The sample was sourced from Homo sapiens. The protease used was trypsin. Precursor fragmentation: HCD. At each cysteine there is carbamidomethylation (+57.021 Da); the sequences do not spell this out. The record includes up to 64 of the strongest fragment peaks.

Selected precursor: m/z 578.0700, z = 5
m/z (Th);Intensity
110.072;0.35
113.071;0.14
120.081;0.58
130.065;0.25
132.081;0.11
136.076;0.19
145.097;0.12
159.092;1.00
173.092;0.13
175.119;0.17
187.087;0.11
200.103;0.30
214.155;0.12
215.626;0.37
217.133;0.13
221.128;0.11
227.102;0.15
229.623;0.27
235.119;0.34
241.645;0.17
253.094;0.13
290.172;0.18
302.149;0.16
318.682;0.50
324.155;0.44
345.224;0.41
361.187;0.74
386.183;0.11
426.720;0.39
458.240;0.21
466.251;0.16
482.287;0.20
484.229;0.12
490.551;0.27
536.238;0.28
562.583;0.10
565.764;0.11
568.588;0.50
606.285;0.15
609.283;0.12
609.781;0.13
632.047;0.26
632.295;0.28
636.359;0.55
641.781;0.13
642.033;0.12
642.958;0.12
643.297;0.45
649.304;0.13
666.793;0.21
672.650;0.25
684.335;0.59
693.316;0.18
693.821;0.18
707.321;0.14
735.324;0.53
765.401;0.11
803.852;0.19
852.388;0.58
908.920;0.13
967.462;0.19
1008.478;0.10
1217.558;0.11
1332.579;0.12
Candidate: [+42.0106]-ATFPPEWAQLPHHDSYDSEGPHGLR, probability 99%
Chemical formula: C130H180N36O40
Precursor mass error: -0.7 ppm
Bonds covered: 16 of 24
Protein's organism: Homo sapiens
Precursor neutral mass: 2885.314 Da
Identified fragments: [(159.092, "Imm-W"), (852.388, "y15++"), (120.081, "Imm-F"), (636.359, "y6"), (735.324, "y13++"), (318.682, "y6++"), (568.588, "y15+++"), (324.155, "int. PPE"), (345.224, "y3"), (426.720, "y8++"), (110.072, "Imm-H"), (235.119, "int. PH"), (200.103, "int. AQ"), (536.238, "y14+++"), (490.551, "y13+++"), (672.650, "y18+++"), (666.793, "y12++"), (482.287, "y4"), (967.462, "y9"), (803.852, "y14++"), (136.076, "Imm-Y"), (290.172, "y5++"), (241.645, "y4++"), (175.119, "y1"), (227.102, "int. PE"), (606.285, "y16+++"), (908.920, "y16++"), (253.094, "int. HD"), (609.781, "y11++ isotope"), (484.229, "y9++"), (1332.579, "y12"), (609.283, "y11++"), (765.401, "y7"), (1217.558, "y11"), (565.764, "y10++"), (386.183, "int. WAQ"), (1008.478, "y18++")]